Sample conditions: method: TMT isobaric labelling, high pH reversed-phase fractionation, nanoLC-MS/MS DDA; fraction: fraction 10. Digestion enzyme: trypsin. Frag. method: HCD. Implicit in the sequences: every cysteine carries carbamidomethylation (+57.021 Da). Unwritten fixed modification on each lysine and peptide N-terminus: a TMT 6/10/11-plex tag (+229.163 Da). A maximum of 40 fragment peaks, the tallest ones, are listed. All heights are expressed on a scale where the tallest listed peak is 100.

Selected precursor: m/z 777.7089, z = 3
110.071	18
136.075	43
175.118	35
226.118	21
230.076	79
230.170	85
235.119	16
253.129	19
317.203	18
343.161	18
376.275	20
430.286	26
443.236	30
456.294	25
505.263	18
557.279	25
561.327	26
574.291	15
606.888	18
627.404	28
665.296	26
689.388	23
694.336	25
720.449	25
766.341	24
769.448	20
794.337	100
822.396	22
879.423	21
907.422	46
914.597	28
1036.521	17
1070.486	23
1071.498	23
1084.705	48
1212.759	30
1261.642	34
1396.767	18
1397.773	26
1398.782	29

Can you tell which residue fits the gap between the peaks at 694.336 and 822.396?
Spacing 128.060 -> glutamine (Q), residue mass 128.059.

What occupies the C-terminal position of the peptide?
R (arginine).

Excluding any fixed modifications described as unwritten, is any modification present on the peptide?
No modifications to list.

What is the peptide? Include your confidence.
MGSCEIYPQTIQHNPNGR (prob. 99%)

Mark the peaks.
794.337: b5
230.170: cleaved tag
907.422: b6
136.075: imm Y
175.118: y1
1261.642: y11
443.236: y4
665.296: b4
557.279: y5
694.336: y6
766.341: a5
1071.498: b7 isotope
1070.486: b7
822.396: y7
226.118: internal PQ
879.423: a6
110.071: imm H
505.263: b3
1036.521: y9

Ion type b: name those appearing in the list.
b3, b4, b5, b6 and b7.

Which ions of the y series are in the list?
y1, y4, y5, y6, y7, y9 and y11.

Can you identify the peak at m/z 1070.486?
m/z: 1070.486 | Ion: b7 | Description: the first 7 residues (MGSCEIY), charge 1+